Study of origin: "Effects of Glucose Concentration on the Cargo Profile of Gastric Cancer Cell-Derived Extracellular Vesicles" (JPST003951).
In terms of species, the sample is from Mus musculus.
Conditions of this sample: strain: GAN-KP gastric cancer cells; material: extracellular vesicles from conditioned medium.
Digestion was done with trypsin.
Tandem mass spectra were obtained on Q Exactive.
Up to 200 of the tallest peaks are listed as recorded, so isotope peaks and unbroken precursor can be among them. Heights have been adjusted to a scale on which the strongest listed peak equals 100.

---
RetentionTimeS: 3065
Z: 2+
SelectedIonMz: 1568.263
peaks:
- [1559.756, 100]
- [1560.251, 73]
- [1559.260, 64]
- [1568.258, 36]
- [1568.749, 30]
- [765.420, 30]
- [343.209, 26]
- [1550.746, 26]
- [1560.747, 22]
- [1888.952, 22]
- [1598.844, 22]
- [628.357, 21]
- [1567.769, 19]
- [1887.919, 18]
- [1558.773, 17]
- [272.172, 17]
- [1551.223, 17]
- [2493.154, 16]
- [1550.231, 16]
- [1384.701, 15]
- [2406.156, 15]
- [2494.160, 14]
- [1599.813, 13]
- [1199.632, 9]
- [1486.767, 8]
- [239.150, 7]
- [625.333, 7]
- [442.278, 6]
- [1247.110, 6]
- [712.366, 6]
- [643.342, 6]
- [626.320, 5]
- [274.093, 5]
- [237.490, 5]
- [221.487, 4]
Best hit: QKTGLDSPTGFDSSDITAN[+0.9840]SFTVHWVAPR, probability 60%; QKTGLDSPTGFDSSDITANSFTVHWVAPR at M+1, probability 5%; other, probability 35%
Deamidation and a 13C precursor both add about 1 Da.
Peak identities, taking the likeliest candidate: 239.150 (b2-H2O), 272.172 (y2), 343.209 (y3), 442.278 (y4), 625.333 (b6-H2O), 626.320 (b6-NH3), 628.357 (y5), 643.342 (b6), 712.366 (b7-H2O), 765.420 (y6), 1199.632 (y10), 1247.110 (y23²⁺), 1486.767 (y13), 1559.260 (p-H2O²⁺), 1559.756 (p-H2O²⁺ iso1), 1560.251 (p-H2O²⁺ iso2), 1560.747 (p-H2O²⁺ iso3), 1568.258 (p²⁺), 1568.749 (p²⁺ iso1), 1599.813 (y14), 1888.952 (y17), 2406.156 (y22), 2493.154 (y23), 2494.160 (y23 iso1)